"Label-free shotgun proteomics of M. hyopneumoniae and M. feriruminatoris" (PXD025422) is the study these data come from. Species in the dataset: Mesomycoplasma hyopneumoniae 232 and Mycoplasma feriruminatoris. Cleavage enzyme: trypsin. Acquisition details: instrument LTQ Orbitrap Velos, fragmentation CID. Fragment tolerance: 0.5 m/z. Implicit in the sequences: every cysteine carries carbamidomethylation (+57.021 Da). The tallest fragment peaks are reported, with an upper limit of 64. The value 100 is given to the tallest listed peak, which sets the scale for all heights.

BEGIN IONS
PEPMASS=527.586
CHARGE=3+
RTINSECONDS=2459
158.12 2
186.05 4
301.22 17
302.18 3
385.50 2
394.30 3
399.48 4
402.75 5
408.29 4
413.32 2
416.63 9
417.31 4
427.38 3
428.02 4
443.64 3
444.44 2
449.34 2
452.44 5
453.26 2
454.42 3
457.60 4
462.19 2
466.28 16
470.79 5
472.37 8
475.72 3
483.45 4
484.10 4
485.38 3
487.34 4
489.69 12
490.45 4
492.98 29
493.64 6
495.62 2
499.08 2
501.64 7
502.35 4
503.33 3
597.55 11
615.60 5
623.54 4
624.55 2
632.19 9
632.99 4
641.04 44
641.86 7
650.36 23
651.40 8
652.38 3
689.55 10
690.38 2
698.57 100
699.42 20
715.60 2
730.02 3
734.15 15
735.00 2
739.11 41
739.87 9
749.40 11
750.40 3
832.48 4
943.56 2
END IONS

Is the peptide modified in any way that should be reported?
Modifications to report: none.

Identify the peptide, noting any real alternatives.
{"NADSHLGHVFSDGPK": "99%"}

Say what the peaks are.
* 158.12 = a2
* 186.05 = b2
* 301.22 = y3
* 416.63 = b8²⁺
* 466.28 = b9²⁺ or y13³⁺
* 472.37 = y9²⁺
* 489.69 = y14³⁺
* 597.55 = y11²⁺
* 641.04 = y12²⁺ or b12²⁺
* 650.36 = y6
* 651.40 = y6 iso1
* 689.55 = y13-H2O²⁺
* 698.57 = y13²⁺
* 734.15 = y14²⁺
* 749.40 = y7
* 750.40 = y7 iso1
* 832.48 = b8
* 943.56 = y9

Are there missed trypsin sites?
None present.

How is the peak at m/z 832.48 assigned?
At m/z 832.48: b8, corresponding to the first 8 residues (NADSHLGH), charge 1+.